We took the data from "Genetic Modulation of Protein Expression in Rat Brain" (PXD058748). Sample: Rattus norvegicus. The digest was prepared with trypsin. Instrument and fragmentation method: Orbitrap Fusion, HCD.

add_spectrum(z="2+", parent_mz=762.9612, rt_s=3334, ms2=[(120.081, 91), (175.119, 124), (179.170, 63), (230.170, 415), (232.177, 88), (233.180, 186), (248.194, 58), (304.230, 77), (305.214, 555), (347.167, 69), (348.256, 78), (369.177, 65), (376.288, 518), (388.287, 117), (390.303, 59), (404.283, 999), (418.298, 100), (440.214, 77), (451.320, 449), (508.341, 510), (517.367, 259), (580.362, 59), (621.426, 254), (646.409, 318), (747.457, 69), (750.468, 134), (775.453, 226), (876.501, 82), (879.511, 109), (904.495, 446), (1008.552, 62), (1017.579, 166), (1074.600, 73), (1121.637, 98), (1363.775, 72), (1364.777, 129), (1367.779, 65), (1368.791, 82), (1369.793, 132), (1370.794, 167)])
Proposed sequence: [TMTpro]-VLEEELGK[TMTpro] (0.99)
Modifications: a TMTpro tag on the N-terminus and a TMTpro tag on K8
Formula: C56[13C]14H119N11[15N]4O21
Monoisotopic mass: 1523.9056 Da
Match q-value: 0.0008
Protein's organism: Rattus norvegicus
Assigned peaks: tag ion (305.214), a1+ (376.288), b1+ (404.283), y1+ (451.320), y2+ (508.341), b2+ (517.367), y3+ (621.426), b3+ (646.409), a4+ (747.457), y4+ (750.468), b4+ (775.453), a5+ (876.501), y5+ (879.511), b5+ (904.495), y6+ (1008.552), b6+ (1017.579), b7+ (1074.600), y7+ (1121.637)